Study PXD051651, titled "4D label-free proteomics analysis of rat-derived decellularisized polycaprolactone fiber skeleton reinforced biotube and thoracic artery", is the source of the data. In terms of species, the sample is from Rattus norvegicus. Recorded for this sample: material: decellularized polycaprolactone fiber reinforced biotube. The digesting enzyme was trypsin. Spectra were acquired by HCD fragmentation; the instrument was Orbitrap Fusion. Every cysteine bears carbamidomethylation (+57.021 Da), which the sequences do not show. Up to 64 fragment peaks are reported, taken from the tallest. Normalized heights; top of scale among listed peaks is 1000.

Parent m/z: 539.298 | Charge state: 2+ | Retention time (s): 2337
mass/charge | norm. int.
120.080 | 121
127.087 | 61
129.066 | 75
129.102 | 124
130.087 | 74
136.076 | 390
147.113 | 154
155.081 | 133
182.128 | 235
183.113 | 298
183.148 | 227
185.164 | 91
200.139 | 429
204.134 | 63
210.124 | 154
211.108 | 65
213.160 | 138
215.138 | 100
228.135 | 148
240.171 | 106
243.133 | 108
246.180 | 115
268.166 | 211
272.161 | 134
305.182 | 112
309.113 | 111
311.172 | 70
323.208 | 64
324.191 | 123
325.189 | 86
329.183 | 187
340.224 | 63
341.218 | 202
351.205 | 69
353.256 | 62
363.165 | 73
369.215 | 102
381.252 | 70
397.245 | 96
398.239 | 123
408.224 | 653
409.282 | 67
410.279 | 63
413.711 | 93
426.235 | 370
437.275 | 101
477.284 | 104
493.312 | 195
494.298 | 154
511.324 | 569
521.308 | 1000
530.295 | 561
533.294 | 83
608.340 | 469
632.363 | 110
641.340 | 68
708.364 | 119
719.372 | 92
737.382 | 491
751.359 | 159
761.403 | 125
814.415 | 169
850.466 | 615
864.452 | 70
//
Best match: QVLESFQVK, probability 99%
PTMs: none; Molecular formula: C49H80N12O15; Theoretical neutral mass: 1076.5866 Da; Share of listed intensity explained: 48%; Backbone bonds with an ion: 6 of 8
Identified fragments:
y1 147.113
y2 246.180
y4 521.308
y5 608.340
y6 737.382
y7 850.466
b2 228.135
b3 341.218
y1-H2O 129.102
y1-NH3 130.087
y6-H2O 719.372
b2-H2O 210.124
b2-NH3 211.108
b3-H2O 323.208
b3-NH3 324.191
b7-H2O 814.415
a2 200.139
parent-H2O^2+ 530.295
internal VL-CO 185.164
internal VL 213.160
internal LE-CO 215.138
internal LE 243.133
internal SFQ 363.165
Imm-F 120.080